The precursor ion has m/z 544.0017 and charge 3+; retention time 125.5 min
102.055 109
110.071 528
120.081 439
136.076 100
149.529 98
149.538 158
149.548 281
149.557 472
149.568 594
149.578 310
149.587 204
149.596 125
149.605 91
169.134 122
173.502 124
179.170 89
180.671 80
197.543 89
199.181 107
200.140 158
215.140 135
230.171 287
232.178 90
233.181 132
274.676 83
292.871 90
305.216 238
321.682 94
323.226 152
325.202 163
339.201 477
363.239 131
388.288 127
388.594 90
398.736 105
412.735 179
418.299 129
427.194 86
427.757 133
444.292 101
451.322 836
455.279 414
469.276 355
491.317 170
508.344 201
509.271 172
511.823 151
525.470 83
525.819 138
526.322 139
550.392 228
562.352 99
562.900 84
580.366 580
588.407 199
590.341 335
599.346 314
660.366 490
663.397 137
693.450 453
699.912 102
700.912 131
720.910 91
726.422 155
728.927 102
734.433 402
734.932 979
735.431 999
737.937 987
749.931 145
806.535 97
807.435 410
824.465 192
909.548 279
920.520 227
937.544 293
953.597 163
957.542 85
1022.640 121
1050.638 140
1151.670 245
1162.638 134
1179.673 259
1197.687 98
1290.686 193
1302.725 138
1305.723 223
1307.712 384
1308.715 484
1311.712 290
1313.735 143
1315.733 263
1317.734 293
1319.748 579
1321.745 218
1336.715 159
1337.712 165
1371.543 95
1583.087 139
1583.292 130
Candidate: unassigned

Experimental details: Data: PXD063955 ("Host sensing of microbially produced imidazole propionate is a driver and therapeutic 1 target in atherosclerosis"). Source organism: Mus musculus. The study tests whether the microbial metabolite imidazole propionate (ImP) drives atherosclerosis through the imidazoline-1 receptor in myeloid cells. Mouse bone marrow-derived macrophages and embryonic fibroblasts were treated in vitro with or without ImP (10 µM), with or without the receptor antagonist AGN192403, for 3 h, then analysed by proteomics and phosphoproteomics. Proteolysis was carried out with trypsin. Peptides were fragmented with HCD and the spectra were recorded on Orbitrap Fusion.